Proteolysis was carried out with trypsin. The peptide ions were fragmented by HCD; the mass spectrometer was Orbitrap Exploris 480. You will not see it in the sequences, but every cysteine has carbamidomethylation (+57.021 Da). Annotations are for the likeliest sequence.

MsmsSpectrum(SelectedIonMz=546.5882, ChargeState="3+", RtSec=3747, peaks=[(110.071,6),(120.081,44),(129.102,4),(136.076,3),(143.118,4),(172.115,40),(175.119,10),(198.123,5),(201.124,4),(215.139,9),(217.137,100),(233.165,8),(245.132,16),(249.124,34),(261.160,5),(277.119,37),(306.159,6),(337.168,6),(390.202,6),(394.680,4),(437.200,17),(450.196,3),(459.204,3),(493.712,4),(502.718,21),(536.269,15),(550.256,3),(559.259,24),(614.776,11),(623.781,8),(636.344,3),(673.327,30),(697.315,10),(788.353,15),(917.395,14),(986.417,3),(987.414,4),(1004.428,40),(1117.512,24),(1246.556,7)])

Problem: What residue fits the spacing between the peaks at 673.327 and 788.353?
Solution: The gap amounts to 115.026; the matching residue is aspartate (D) at residue mass 115.027.

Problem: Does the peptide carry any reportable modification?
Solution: No, there is none to report.

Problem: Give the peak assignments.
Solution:
mz,ion
217.137,a2+
120.081,imm F
1004.428,y8+
277.119,int(FE)
249.124,int(FE-CO)
673.327,y5+
1117.512,y9+
559.259,y9++
502.718,y8++
437.200,y3+
245.132,b2+
536.269,y4+
788.353,y6+
917.395,y7+
614.776,y10-H2O++
175.119,y1+
697.315,y11++
233.165,int(IF-CO)
623.781,y10++
1246.556,y10+
337.168,y5++
110.071,imm H
306.159,y2+
390.202,int(IFE)
261.160,int(IF)
394.680,y6++
201.124,int(LS)
493.712,y8-H2O++
550.256,y9-H2O++
459.204,y7++
986.417,y8-H2O+
450.196,y7-H2O++

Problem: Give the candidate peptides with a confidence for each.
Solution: MIFELSEDHVMMR - high

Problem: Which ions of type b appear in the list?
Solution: b2.

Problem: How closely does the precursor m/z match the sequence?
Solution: Since the calculated m/z is 546.5877, the error works out to +1.0 ppm.

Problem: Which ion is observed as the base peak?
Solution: m/z 217.137 represents a2+, namely the first 2 residues (MI), charge 1+, minus CO.

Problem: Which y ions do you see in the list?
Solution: y1, y2, y3, y4, y5, y6, y7, y8, y9, y10 and y11.